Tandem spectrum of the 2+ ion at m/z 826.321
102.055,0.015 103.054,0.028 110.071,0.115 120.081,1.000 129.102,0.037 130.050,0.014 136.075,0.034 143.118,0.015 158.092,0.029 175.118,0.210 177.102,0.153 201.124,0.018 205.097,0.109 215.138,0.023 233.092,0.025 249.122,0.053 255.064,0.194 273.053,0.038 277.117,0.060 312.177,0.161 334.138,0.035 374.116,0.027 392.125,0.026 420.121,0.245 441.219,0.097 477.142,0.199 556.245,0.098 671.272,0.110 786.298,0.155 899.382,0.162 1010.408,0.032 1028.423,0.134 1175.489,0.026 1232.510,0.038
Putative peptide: C(pyrocam)EFGFELDDDEHR - favoured, 75%
Neutral mass: 1650.627 Da
Labelled peaks: y1 = 175.118, y2 = 312.177, y3 = 441.219, y4 = 556.245, y5 = 671.272, y6 = 786.298, y7 = 899.382, y8 = 1028.423, y9 = 1175.489, y10 = 1232.510, b2 = 273.053, b3 = 420.121, b4 = 477.142, y1-NH3 = 158.092, y8-H2O = 1010.408, a3 = 392.125, int(FG-CO) = 177.102, int(FG) = 205.097, int(EF-CO) = 249.122, int(EF) = 277.117, int(EFG) = 334.138, immonium E = 102.055, immonium H = 110.071, immonium F = 120.081

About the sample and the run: The sample material stems from Rattus norvegicus. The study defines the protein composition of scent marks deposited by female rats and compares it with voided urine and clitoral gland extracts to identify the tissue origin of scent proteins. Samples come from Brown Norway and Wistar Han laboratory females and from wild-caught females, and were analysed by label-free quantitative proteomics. Scent marks, urine or clitoral gland extracts diluted in 25 mM ammonium bicarbonate, in-solution trypsin digestion; nanoLC C18 (50 cm) 3-40% acetonitrile gradient, Q Exactive or Q Exactive HF, DDA top-10 HCD, label-free quantification. Recorded for this sample: method: nanoLC-MS/MS, data-dependent acquisition, label-free. Peptides were produced with trypsin as the protease.